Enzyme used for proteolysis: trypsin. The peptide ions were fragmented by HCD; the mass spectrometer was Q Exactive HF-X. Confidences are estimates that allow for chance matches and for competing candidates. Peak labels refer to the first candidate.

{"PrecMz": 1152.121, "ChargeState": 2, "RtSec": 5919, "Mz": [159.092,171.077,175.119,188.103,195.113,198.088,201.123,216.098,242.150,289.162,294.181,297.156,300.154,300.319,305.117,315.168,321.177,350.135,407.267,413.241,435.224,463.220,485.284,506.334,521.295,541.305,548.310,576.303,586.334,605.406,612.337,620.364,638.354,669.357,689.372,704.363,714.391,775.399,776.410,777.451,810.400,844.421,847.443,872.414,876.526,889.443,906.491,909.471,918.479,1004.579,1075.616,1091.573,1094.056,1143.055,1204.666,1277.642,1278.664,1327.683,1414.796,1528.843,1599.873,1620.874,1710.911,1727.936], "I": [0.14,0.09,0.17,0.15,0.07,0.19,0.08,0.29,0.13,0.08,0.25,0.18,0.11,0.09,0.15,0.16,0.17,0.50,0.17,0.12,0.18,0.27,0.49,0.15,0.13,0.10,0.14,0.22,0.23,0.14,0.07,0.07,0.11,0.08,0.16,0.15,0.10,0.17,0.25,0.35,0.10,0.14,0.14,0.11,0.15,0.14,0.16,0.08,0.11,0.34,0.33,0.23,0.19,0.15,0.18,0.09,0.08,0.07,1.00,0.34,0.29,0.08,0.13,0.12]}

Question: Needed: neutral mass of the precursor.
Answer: The value is 2302.227 Da, the product of (m/z − 1.00728) and 2.

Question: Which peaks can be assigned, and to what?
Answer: {"y14": 1414.796, "b3": 350.135, "y7": 777.451, "y10": 1004.579, "y15": 1528.843, "y11": 1075.616, "y16": 1599.873, "b4": 463.220, "y2": 294.181, "b5": 576.303, "y12": 1204.666, "a4": 435.224, "y3": 407.267, "b7": 775.399, "y4": 506.334, "y8": 876.526, "b6": 704.363, "y5": 605.406, "b8": 889.443, "a5": 548.310, "y17-NH3": 1710.911, "internal LQ": 242.150, "internal ADLL": 413.241, "y17": 1727.936, "b8-NH3": 872.414, "internal ADL": 300.154}

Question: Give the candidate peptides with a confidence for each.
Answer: YADLLQANPLEAGAVGDVVIFK
Assignment confidence: high, 99%

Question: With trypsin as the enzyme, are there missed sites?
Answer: None were missed.

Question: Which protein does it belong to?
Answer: Protein TASOR (Tasor, Q69ZR9), residues 216 to 237.

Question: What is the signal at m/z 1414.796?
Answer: The m/z 1414.796 peak is y14, meaning the last 14 residues (PLEAGAVGDVVIFK), charge 1+.

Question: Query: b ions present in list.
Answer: b3, b4, b5, b6, b7 and b8.